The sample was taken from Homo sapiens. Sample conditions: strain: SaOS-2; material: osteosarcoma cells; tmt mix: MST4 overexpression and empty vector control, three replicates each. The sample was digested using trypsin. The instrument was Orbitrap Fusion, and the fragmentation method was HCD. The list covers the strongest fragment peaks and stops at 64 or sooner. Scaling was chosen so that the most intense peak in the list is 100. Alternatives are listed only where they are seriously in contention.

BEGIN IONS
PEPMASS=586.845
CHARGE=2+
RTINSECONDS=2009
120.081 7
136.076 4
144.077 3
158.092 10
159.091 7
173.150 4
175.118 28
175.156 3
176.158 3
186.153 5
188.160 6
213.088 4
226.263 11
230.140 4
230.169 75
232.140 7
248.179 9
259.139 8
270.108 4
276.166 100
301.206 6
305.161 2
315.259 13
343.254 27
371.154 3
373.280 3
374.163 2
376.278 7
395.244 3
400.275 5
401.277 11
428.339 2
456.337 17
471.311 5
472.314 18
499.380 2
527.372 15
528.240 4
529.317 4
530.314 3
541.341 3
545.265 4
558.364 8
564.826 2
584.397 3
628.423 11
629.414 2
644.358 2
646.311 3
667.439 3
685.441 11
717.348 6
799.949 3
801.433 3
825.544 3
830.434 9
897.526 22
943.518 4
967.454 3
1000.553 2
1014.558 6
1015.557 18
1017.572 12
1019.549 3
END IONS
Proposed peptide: [+229.1629]-LLATGPDTR (99%)
Monoisotopic mass: 1171.6764 Da
Matched intensity: 64%
Protein: Intermembrane lipid transfer protein VPS13B (VPS13B, Q7Z7G8)
Residues: 1192-1200
Residues whose order the peaks leave open: P6-D7
Peak labels: {"158.092": "y1-NH3", "175.118": "y1", "213.088": "internal PD", "230.169": "whole tag", "259.139": "y2-NH3", "270.108": "internal GPD", "276.166": "y2", "315.259": "a1", "343.254": "b1", "371.154": "internal TGPD", "374.163": "y3-NH3", "428.339": "a2", "456.337": "b2", "499.380": "a3", "527.372": "b3", "528.240": "y5-NH3", "545.265": "y5", "628.423": "b4", "646.311": "y6", "667.439": "b5-H2O", "685.441": "b5", "717.348": "y7", "830.434": "y8", "897.526": "b7"}